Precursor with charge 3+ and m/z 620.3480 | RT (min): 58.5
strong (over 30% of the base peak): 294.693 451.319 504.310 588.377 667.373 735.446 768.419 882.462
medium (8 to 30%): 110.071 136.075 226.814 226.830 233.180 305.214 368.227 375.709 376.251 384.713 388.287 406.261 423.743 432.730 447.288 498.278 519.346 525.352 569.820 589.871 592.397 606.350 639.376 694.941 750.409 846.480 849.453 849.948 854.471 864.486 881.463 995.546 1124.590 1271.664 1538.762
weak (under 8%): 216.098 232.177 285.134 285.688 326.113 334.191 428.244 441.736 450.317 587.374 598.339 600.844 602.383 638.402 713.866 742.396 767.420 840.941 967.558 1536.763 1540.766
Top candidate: (+304.21)-AAGYTNIEFHK(+304.21)
Confidence: confident, 99%
Formula: C73[13C]14H133N17[15N]4O23; Mass error: -0.7 ppm; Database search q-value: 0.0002
Peaks accounted for: 451.319 (y_1), 882.462 (b_6), 588.377 (y_2), 294.693 (y_2^2+), 667.373 (b_4), 504.310 (b_3), 735.446 (y_3), 768.419 (b_5), 1124.590 (b_8), 864.486 (y_4), 447.288 (b_2), 368.227 (y_3^2+), 110.071 (immonium H), 376.251 (b_1), 750.409 (b_5-18), 305.214 (cleaved tag), 995.546 (b_7), 136.075 (immonium Y), 639.376 (a_4), 1271.664 (b_9), 854.471 (a_6), 846.480 (y_4-18), 423.743 (y_4-18^2+), 216.098 (int(TN)), 285.134 (int(FH)), 967.558 (a_7), 742.396 (y_10^2+)

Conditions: Proteins were digested with trypsin. The mass spectrometer was Orbitrap Fusion Lumos.